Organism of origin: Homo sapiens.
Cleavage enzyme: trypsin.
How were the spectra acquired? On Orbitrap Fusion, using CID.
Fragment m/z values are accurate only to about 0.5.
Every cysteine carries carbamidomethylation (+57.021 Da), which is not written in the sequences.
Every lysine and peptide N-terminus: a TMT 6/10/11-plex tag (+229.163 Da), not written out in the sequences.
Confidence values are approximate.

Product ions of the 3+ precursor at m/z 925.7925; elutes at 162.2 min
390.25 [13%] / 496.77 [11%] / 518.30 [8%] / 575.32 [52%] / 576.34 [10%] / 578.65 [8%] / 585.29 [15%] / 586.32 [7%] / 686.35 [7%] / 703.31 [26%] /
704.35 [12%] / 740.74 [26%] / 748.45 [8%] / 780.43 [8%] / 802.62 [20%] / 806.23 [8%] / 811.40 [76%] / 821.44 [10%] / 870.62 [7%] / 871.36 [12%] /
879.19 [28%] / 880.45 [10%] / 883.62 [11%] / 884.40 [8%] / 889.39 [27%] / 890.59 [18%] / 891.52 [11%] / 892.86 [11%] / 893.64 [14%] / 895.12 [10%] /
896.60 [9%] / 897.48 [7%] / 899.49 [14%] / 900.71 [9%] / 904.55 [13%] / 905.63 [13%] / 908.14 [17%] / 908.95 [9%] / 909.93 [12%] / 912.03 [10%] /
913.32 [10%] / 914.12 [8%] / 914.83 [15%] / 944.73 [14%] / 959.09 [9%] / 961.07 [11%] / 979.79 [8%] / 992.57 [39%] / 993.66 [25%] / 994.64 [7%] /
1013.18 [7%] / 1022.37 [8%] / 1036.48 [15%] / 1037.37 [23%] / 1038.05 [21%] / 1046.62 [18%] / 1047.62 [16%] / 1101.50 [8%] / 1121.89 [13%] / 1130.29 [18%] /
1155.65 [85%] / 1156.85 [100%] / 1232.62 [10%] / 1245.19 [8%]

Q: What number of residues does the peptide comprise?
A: Number of residues: 21.

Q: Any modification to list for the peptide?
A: No reportable modification.

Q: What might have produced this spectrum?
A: SWGGYVLYPQVMEFWQGQTNR
Chance of being right: 99%

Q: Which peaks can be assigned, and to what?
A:
1155.65 → b8
575.32 → y5
992.57 → b7
889.39 → y7
703.31 → y6
993.66 → b7 iso1
1036.48 → y8
390.25 → y3
704.35 → y6 iso1
871.36 → y7-H2O
892.86 → y14++
576.34 → y5 iso1
806.23 → b12++
1101.50 → b16++
780.43 → b5
518.30 → y4
870.62 → b13++
686.35 → y6-NH3

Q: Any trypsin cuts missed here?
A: No, none.